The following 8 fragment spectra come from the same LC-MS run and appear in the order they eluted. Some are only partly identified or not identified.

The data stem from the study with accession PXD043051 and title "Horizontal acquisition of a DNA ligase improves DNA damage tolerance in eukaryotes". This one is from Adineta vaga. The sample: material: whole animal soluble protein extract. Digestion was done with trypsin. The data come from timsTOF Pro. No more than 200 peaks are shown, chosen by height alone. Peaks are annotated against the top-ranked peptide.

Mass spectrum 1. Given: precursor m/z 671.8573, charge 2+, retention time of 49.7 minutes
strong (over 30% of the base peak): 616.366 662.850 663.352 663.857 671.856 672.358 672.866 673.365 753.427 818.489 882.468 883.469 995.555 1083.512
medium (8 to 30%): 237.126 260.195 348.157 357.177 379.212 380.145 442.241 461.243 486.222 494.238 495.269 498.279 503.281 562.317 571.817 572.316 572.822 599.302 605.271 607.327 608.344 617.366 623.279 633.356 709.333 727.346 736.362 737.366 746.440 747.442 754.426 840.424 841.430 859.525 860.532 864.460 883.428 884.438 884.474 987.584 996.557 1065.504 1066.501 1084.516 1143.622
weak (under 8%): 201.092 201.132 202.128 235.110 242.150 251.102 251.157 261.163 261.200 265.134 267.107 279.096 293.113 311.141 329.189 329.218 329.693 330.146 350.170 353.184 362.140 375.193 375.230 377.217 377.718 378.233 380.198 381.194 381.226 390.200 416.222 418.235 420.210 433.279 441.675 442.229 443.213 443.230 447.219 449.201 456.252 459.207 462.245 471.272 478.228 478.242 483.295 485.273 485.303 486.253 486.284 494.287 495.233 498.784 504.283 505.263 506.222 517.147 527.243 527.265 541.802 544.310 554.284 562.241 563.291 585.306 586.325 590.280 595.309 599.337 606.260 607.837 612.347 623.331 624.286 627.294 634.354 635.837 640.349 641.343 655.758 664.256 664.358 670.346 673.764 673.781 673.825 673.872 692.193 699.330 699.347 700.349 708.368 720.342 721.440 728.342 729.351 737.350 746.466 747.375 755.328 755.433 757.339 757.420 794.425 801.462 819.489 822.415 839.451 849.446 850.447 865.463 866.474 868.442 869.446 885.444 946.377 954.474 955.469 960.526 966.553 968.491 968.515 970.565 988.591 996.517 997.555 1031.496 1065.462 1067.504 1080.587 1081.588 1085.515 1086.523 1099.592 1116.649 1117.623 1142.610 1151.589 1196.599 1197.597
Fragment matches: no assignments
Candidates, best first: unknown

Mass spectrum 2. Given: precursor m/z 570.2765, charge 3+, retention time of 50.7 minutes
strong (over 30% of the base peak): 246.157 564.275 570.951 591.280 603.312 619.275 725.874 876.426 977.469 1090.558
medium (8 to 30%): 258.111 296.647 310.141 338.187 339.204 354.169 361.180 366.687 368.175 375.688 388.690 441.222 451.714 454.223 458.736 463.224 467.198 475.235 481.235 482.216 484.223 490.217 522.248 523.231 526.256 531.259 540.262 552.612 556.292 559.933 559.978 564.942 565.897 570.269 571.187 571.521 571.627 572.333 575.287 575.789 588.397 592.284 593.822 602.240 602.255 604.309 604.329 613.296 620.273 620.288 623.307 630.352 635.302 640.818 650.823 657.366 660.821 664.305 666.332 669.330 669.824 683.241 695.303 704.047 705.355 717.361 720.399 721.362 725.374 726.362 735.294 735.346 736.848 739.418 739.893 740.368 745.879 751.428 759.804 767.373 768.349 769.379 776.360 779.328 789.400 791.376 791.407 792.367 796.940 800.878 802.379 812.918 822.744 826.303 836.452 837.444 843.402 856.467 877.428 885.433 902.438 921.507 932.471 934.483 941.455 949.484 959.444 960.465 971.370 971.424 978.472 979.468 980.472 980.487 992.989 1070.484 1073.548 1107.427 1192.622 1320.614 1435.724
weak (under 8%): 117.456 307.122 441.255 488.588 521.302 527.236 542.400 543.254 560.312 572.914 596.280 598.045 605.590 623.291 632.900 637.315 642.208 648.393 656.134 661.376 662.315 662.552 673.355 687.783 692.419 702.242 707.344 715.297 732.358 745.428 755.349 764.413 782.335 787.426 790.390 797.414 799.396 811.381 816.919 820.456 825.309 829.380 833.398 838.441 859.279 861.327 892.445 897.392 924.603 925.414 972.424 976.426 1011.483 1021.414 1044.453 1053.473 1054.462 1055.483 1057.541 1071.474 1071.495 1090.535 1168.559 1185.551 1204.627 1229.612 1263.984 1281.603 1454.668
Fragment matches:
| m/z | ion |
|---|---|
| 246.157 | y2 |
| 310.141 | b5(2+) |
| 361.180 | y3 |
| 366.687 | b6(2+) |
| 368.175 | b3 |
| 451.714 | b8-H2O(2+) |
| 454.223 | a4 |
| 482.216 | b4 |
| 564.275 | prec-H2O(3+) |
| 591.280 | a5 |
| 592.284 | a5 M+1 |
| 602.240 | b5-NH3 |
| 603.312 | y5 |
| 619.275 | b5 |
| 620.273 | b5 M+1 |
| 732.358 | b6 |
| 789.400 | y6 |
| 833.398 | b7 |
| 876.426 | y7 |
| 877.428 | y7 M+1 |
| 902.438 | b8-H2O |
| 977.469 | y8 |
| 978.472 | y8 M+1 |
| 979.468 | y8 M+2 |
| 980.472 | y8 M+3 |
| 1073.548 | y9-NH3 |
| 1090.558 | y9 |
Candidates, best first:
#1 HT(-h2o)FNHLTSWLEDAR - 0.85
#2 something unlisted - 0.15

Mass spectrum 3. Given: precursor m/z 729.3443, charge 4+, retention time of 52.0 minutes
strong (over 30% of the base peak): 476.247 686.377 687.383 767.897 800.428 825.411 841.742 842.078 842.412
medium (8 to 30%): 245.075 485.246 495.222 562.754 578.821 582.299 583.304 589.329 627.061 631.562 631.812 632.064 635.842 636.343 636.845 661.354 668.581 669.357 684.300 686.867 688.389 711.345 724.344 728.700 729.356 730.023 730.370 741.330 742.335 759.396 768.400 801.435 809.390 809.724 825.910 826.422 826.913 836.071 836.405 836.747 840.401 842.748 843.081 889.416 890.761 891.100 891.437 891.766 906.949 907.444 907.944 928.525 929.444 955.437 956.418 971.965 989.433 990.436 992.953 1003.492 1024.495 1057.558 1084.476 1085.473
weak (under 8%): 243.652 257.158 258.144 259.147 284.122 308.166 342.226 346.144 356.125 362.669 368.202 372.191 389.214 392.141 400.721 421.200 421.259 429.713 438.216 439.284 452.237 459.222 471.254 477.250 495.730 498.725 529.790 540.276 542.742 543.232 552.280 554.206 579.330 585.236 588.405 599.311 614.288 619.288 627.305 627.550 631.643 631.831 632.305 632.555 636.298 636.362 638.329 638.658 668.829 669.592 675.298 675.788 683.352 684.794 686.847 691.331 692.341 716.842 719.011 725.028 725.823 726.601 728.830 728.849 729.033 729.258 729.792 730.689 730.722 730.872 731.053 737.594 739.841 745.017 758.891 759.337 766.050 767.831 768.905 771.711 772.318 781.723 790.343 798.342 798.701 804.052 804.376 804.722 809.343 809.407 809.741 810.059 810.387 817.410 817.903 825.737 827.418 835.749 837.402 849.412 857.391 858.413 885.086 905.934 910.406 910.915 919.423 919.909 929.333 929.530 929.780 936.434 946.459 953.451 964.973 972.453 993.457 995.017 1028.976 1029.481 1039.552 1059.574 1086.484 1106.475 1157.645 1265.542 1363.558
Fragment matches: no assignments
Candidates, best first: no peptide assigned

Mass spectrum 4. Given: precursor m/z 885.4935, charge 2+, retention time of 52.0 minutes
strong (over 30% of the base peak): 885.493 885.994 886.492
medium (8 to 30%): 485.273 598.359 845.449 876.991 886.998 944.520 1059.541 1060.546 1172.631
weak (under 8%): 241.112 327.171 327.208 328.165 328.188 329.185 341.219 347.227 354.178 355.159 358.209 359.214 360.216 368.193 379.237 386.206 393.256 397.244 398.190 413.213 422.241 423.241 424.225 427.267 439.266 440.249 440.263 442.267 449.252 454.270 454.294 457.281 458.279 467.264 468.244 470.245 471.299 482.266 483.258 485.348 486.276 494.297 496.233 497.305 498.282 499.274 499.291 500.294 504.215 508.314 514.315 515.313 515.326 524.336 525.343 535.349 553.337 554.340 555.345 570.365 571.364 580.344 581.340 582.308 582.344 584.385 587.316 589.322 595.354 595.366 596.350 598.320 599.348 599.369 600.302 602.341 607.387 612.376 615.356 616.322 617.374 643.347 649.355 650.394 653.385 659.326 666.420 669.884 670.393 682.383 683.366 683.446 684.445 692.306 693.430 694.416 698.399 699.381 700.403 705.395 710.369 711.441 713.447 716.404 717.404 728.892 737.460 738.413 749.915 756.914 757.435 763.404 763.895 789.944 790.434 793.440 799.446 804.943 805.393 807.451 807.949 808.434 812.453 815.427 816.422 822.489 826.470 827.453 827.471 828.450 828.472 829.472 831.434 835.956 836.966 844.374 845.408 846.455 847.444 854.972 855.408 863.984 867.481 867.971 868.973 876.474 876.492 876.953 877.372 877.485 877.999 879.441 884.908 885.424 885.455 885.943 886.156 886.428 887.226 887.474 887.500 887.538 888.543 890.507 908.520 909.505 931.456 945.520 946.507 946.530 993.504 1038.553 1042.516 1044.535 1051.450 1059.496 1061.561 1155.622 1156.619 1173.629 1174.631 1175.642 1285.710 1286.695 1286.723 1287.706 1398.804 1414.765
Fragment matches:
| m/z | ion |
|---|---|
| 328.188 | internal LDV |
| 341.219 | internal NLL |
| 358.209 | y3 |
| 359.214 | y3 M+1 |
| 413.213 | internal GQNL |
| 514.315 | y4 |
| 515.313 | y4 M+1 |
| 615.356 | y5 |
| 698.399 | y6-H2O |
| 699.381 | y6-NH3 |
| 716.404 | y6 |
| 717.404 | y6 M+1 |
| 756.914 | y13(2+) |
| 845.449 | y7 |
| 846.455 | y7 M+1 |
| 876.474 | prec-NH3(2+) |
| 944.520 | y8 |
| 945.520 | y8 M+1 |
| 946.530 | y8 M+2 |
| 1042.516 | y9-NH3 |
| 1059.541 | y9 |
| 1060.546 | y9 M+1 |
| 1172.631 | y10 |
| 1173.629 | y10 M+1 |
| 1174.631 | y10 M+2 |
| 1175.642 | y10 M+3 |
| 1285.710 | y11 |
| 1286.723 | y11 M+1 |
| 1398.804 | y12 |
Candidates, best first:
#1 AGQNLLLDVETTRPNK isolated at M+1 - 0.90

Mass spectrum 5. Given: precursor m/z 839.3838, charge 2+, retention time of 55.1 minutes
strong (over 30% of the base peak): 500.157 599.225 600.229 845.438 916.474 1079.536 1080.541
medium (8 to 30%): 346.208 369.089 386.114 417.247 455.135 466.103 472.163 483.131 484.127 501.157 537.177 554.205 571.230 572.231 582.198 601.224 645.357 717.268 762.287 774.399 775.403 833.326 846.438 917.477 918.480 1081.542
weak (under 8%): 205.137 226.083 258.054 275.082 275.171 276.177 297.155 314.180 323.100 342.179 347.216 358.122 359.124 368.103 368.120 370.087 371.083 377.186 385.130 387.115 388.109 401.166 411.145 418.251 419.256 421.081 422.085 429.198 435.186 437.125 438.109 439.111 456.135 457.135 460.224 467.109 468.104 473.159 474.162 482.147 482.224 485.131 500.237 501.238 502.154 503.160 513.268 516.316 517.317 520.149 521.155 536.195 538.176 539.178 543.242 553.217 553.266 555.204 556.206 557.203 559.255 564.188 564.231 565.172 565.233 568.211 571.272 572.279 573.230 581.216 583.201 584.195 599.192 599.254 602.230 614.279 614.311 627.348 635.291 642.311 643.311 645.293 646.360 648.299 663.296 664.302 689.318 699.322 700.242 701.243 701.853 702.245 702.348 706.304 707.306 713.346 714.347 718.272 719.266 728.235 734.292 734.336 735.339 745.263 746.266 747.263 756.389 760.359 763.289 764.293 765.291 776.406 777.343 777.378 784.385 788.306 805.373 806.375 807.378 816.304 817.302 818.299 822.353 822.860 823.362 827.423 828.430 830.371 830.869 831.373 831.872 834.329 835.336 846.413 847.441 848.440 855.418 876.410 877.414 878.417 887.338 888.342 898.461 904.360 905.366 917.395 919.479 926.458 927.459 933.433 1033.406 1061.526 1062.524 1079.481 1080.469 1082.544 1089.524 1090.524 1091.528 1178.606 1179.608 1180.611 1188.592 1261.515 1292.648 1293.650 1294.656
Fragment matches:
| m/z | ion |
|---|---|
| 226.083 | internal NQ(-nh3) |
| 258.054 | b2-NH3 |
| 275.082 | b2 |
| 275.171 | y3 |
| 276.177 | y3 M+1 |
| 346.208 | y4 |
| 358.122 | a3 |
| 359.124 | a3 M+1 |
| 368.103 | b3-H2O |
| 369.089 | b3-NH3 |
| 386.114 | b3 |
| 387.115 | b3 M+1 |
| 401.166 | internal AAEE |
| 417.247 | y5 |
| 418.251 | y5 M+1 |
| 419.256 | y5 M+2 |
| 429.198 | internal AEEV |
| 435.186 | internal YAAE |
| 472.163 | a4 |
| 482.147 | b4-H2O |
| 483.131 | b4-NH3 |
| 500.157 | b4 |
| 501.157 | b4 M+1 |
| 516.316 | y6 |
| 517.317 | y6 M+1 |
| 571.230 | a5 |
| 572.231 | a5 M+1 |
| 573.230 | a5 M+2 |
| 581.216 | b5-H2O |
| 582.198 | b5-NH3 |
| 583.201 | b5-NH3 M+1 |
| 599.225 | b5 |
| 600.229 | b5 M+1 |
| 627.348 | y7-H2O |
| 645.357 | y7 |
| 646.360 | y7 M+1 |
| 702.348 | y14(2+) |
| 734.292 | a6 |
| 745.263 | b6-NH3 |
| 746.266 | b6-NH3 M+1 |
| 747.263 | b6-NH3 M+2 |
| 756.389 | y8-H2O |
| 762.287 | b6 |
| 763.289 | b6 M+1 |
| 764.293 | b6 M+2 |
| 765.291 | b6 M+3 |
| 774.399 | y8 |
| 775.403 | y8 M+1 |
| 776.406 | y8 M+2 |
| 816.304 | b7-NH3 |
| 817.302 | b7-NH3 M+1 |
| 818.299 | b7-NH3 M+2 |
| 827.423 | y9-H2O |
| 828.430 | y9-H2O M+1 |
| 830.371 | prec-H2O(2+) |
| 830.869 | prec-NH3(2+) |
| 831.373 | prec-NH3(2+) M+1 |
| 831.872 | prec-NH3(2+) M+2 |
| 833.326 | b7 |
| 834.329 | b7 M+1 |
| 835.336 | b7 M+2 |
| 845.438 | y9 |
| 846.438 | y9 M+1 |
| 847.441 | y9 M+2 |
| 848.440 | y9 M+3 |
| 887.338 | b8-NH3 |
| 888.342 | b8-NH3 M+1 |
| 898.461 | y10-H2O |
| 904.360 | b8 |
| 905.366 | b8 M+1 |
| 916.474 | y10 |
| 917.477 | y10 M+1 |
| 918.480 | y10 M+2 |
| 919.479 | y10 M+3 |
| 1033.406 | b9 |
| 1061.526 | y11-H2O |
| 1062.524 | y11-H2O M+1 |
| 1079.536 | y11 |
| 1080.541 | y11 M+1 |
| 1081.542 | y11 M+2 |
| 1082.544 | y11 M+3 |
| 1178.606 | y12 |
| 1179.608 | y12 M+1 |
| 1180.611 | y12 M+2 |
| 1261.515 | b11 |
| 1292.648 | y13 |
| 1293.650 | y13 M+1 |
| 1294.656 | y13 M+2 |
Candidates, best first:
#1 C(cam)NQ(-nh3)NVYAAEEVAAAGK - 0.65
#2 C(cam)N(-nh3)QNVYAAEEVAAAGK - 0.10
#3 something unlisted - 0.25
Localization is not certain.

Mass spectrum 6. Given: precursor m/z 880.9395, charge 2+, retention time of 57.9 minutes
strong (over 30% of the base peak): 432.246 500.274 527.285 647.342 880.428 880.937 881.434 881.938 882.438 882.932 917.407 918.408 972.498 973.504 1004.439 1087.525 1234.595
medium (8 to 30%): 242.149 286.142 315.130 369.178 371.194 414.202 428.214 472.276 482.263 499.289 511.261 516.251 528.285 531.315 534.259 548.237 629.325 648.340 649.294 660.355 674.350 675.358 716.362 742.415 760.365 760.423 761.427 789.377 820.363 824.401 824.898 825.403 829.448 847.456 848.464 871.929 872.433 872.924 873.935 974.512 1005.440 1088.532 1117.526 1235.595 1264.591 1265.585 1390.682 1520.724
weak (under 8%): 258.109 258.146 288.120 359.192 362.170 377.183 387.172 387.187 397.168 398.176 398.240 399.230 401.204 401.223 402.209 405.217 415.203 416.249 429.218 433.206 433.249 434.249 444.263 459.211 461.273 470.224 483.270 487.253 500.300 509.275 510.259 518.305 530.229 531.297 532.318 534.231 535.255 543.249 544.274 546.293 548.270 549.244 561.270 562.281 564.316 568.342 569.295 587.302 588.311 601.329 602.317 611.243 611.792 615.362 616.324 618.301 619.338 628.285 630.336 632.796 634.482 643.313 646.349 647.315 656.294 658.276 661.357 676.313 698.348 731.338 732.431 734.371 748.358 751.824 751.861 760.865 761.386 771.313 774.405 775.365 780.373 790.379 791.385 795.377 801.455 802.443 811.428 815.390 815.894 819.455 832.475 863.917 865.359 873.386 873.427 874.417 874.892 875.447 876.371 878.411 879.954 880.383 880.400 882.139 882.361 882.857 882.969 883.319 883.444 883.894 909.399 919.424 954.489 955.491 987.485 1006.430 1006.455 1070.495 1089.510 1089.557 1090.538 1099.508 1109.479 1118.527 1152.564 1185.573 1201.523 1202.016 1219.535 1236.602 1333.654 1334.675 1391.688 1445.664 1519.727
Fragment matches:
| m/z | ion |
|---|---|
| 242.149 | b2 |
| 258.109 | internal QE |
| 286.142 | internal EGV |
| 315.130 | internal QEG |
| 362.170 | internal VFD |
| 371.194 | b3 |
| 428.214 | b4 |
| 429.218 | b4 M+1 |
| 432.246 | y4 |
| 433.206 | internal EGVF |
| 433.249 | y4 M+1 |
| 499.289 | a5 |
| 509.275 | b5-H2O |
| 510.259 | b5-NH3 |
| 527.285 | b5 |
| 528.285 | b5 M+1 |
| 531.315 | y5 |
| 532.318 | y5 M+1 |
| 535.255 | y10-H2O(2+) |
| 544.274 | y10(2+) |
| 660.355 | y6 |
| 661.357 | y6 M+1 |
| 674.350 | b6 |
| 675.358 | b6 M+1 |
| 751.861 | y14-NH3(2+) |
| 760.365 | y14(2+) |
| 760.865 | y14(2+) M+1 |
| 761.386 | a7 |
| 774.405 | y7 |
| 789.377 | b7 |
| 790.379 | b7 M+1 |
| 791.385 | b7 M+2 |
| 815.390 | y15-H2O(2+) |
| 815.894 | y15-NH3(2+) |
| 824.401 | y15(2+) |
| 824.898 | y15(2+) M+1 |
| 825.403 | y15(2+) M+2 |
| 871.929 | prec-H2O(2+) |
| 872.433 | prec-NH3(2+) |
| 875.447 | y8 |
| 880.937 | prec(2+) |
| 881.434 | prec(2+) M+1 |
| 881.938 | prec(2+) M+2 |
| 882.438 | prec(2+) M+3 |
| 954.489 | y9-H2O |
| 972.498 | y9 |
| 973.504 | y9 M+1 |
| 974.512 | y9 M+2 |
| 987.485 | b9 |
| 1070.495 | y10-NH3 |
| 1087.525 | y10 |
| 1088.532 | y10 M+1 |
| 1234.595 | y11 |
| 1235.595 | y11 M+1 |
| 1236.602 | y11 M+2 |
| 1333.654 | y12 |
| 1390.682 | y13 |
| 1391.688 | y13 M+1 |
| 1519.727 | y14 |
| 1520.724 | y14 M+1 |
Candidates, best first:
#1 IQEGVFDPTNEVN(deam)GIK - 0.95

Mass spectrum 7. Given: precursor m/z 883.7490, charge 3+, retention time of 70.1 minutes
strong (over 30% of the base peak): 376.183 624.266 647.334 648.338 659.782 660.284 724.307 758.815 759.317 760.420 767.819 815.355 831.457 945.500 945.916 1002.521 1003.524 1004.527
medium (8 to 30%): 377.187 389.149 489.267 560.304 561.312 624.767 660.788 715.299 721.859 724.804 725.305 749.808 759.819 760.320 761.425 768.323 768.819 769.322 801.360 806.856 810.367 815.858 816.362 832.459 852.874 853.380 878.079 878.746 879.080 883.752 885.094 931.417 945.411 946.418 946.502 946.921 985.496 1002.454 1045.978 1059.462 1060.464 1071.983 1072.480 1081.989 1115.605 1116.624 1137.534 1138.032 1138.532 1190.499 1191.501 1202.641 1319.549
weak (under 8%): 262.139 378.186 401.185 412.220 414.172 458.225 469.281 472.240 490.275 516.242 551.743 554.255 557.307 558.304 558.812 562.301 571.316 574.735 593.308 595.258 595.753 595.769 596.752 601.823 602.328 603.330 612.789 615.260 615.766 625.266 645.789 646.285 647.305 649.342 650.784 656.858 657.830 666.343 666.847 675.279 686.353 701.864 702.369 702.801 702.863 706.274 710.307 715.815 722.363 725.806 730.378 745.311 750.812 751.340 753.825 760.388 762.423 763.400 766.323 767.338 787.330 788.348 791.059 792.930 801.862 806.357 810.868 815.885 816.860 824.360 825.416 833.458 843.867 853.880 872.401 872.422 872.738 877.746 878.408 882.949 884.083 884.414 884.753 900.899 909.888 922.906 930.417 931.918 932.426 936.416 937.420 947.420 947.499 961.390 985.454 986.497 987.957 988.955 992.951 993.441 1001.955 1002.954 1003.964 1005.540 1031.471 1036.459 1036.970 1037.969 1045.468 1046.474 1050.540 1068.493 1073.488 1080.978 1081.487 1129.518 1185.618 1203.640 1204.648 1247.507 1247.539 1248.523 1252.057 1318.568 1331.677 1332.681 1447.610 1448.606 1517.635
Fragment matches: no assignments
Candidates, best first: unidentified

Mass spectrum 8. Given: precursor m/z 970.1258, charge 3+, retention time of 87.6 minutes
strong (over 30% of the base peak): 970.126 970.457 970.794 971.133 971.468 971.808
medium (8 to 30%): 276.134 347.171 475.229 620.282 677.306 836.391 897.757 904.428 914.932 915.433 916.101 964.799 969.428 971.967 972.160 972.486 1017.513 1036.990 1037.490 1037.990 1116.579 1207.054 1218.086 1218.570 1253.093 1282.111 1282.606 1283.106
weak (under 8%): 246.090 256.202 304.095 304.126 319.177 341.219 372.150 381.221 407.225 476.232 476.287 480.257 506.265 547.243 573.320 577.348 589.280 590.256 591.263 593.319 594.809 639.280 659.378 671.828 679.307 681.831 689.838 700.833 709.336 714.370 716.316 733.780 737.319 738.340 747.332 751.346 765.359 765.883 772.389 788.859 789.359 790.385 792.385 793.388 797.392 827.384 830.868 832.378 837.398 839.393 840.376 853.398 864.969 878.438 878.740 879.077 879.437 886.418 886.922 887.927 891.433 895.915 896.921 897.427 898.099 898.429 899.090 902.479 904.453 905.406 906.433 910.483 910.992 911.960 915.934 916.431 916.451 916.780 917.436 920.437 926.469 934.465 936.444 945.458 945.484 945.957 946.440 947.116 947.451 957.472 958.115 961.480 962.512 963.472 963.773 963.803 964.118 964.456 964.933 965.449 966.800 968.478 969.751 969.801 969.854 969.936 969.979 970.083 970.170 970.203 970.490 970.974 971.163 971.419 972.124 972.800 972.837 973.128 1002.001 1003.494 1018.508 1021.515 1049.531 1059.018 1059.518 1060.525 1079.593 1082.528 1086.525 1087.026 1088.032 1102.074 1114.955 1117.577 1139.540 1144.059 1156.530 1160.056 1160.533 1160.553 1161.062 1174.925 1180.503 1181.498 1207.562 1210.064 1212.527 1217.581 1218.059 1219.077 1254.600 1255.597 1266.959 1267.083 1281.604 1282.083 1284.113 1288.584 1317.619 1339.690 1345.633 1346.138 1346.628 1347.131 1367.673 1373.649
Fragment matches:
| m/z | ion |
|---|---|
| 246.090 | internal GGM |
| 276.134 | b3 |
| 319.177 | a4 |
| 347.171 | b4 |
| 475.229 | b6 |
| 476.232 | b6 M+1 |
| 590.256 | b7 |
| 591.263 | b7 M+1 |
| 737.319 | b8 |
| 792.385 | y15(2+) |
| 836.391 | b9 |
| 837.398 | b9 M+1 |
| 886.418 | y17(2+) |
| 886.922 | y17(2+) M+1 |
| 897.427 | y27(3+) |
| 897.757 | y27(3+) M+1 |
| 898.099 | y27(3+) M+2 |
| 898.429 | y27(3+) M+3 |
| 914.932 | y18(2+) |
| 915.433 | y18(2+) M+1 |
| 915.934 | y18(2+) M+2 |
| 916.431 | y18(2+) M+3 |
| 946.440 | y28(3+) |
| 964.118 | prec-H2O(3+) |
| 964.456 | prec-H2O(3+) M+1 |
| 964.799 | prec-H2O(3+) M+2 |
| 970.126 | prec(3+) |
| 970.457 | prec(3+) M+1 |
| 970.794 | prec(3+) M+2 |
| 971.133 | prec(3+) M+3 |
| 1036.990 | y20(2+) |
| 1037.490 | y20(2+) M+1 |
| 1037.990 | y20(2+) M+2 |
| 1086.525 | y21(2+) |
| 1087.026 | y21(2+) M+1 |
| 1160.056 | y22(2+) |
| 1160.553 | y22(2+) M+1 |
| 1161.062 | y22(2+) M+2 |
| 1217.581 | y23(2+) |
| 1253.093 | y24(2+) |
| 1281.604 | y25(2+) |
| 1282.111 | y25(2+) M+1 |
| 1282.606 | y25(2+) M+2 |
| 1283.106 | y25(2+) M+3 |
| 1345.633 | y27(2+) |
| 1346.138 | y27(2+) M+1 |
| 1346.628 | y27(2+) M+2 |
| 1347.131 | y27(2+) M+3 |
Candidates, best first:
#1 AFGAGADFVMLGGMLAGHDESGSGE(me)IIER - 0.15
#2 AFGAGADFVMLGGMLAGHDESGSGEIIE(me)R - 0.15
#3 something unlisted - 0.70
Localization is not certain.